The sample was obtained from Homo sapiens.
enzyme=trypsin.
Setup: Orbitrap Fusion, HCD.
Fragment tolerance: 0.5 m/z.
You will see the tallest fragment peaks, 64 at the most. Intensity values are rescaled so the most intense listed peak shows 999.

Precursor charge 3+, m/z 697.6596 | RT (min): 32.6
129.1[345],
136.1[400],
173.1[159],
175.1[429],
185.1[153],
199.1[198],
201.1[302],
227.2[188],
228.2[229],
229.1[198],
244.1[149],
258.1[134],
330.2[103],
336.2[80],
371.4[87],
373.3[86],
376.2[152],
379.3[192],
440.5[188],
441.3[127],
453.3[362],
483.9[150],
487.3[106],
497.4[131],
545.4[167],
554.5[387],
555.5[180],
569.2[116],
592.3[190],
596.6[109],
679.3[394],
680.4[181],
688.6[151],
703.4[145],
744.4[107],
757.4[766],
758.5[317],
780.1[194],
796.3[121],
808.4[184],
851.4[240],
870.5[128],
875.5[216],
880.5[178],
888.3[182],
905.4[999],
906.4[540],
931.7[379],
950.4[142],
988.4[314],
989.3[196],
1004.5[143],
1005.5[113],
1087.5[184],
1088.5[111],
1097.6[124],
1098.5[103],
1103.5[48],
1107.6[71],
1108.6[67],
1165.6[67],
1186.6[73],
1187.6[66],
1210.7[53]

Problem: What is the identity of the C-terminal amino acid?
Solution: R, that is, arginine.

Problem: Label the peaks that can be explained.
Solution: 175.1 = y1 +R; 376.2 = y3 +NS; 679.3 = y6 +TSD; 808.4 = y7 +E; 905.4 = y8 +P; 453.3 = y8^2; 1004.5 = y9 +V; 1103.5 = y10 +V; 875.5 = b8; 988.4 = b9 +L; 1087.5 = b10 +V; 1186.6 = b11 +V; 757.4 = b14^2 +PET; 244.1 = y2-H2O; 680.4 = y6+i; 906.4 = y8+i; 989.3 = b9+i; 1005.5 = y9+i; 1088.5 = b10+i; 1187.6 = b11+i

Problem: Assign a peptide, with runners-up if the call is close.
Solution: {"NKMAEGDELVVPETSDNSR": 0.99}

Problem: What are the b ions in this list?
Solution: b8, b9, b10, b11 and b14.

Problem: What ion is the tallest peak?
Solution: The peak at m/z 905.4 is the ion y8, which here means the last 8 residues (PETSDNSR), charge 1+.